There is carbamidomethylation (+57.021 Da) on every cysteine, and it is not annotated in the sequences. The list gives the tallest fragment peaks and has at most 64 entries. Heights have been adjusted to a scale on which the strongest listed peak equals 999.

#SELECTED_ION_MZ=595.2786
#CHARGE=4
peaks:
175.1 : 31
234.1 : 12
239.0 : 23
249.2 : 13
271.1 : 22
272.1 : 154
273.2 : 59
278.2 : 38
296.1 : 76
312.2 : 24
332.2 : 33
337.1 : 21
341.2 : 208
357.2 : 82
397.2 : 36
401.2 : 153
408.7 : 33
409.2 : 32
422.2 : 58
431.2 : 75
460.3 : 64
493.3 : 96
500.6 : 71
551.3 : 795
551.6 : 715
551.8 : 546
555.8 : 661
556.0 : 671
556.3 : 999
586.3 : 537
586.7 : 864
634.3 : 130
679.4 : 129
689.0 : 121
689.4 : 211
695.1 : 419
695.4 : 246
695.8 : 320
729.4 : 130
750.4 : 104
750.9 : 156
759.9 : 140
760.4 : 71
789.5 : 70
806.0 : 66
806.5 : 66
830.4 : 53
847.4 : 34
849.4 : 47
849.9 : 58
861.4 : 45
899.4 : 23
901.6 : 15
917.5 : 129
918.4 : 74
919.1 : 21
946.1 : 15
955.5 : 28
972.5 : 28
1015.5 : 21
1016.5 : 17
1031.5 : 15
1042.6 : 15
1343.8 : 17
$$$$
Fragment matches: y1 +R at 175.1; y9^2 at 556.3; y11^2 +MD at 679.4; y18^3 at 695.1; b3 +TGH at 296.1; b4 +T at 397.2; b9 at 861.4; b9^2 at 431.2; b12^2 +CMD at 634.3; b16^2 at 849.4; y12-H2O^2 at 750.4; y14-H2O^2 at 847.4; y18-H2O^3 at 689.0; b3-H2O at 278.2; b19-H2O^2 at 1015.5; y5^2 or b10^3 at 341.2
Best match: TGHTQAAGHCMDTTIDRHGRR, 0.99
PTMs: only the fixed ones | Matched intensity: 25% | Bonds covered: 7 of 20 | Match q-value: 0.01 | Organism: Acidithiobacillus caldus | Measured neutral mass: 2377.085 Da

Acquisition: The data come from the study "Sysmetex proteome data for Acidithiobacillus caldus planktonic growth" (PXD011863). The sample analysed here came from Acidithiobacillus caldus. Part of a biomining project studying planktonic and mineral-attached (biofilm) cells of acidophilic bacteria during chalcopyrite bioleaching, alone or in combinations and inoculation orders. This dataset holds proteomes of planktonic Acidithiobacillus caldus cells. Experimental condition: material: planktonic cells. Digestion was done with trypsin. Recorded on LTQ Orbitrap Elite. Fragment masses are of low resolution, good to about 0.5 m/z.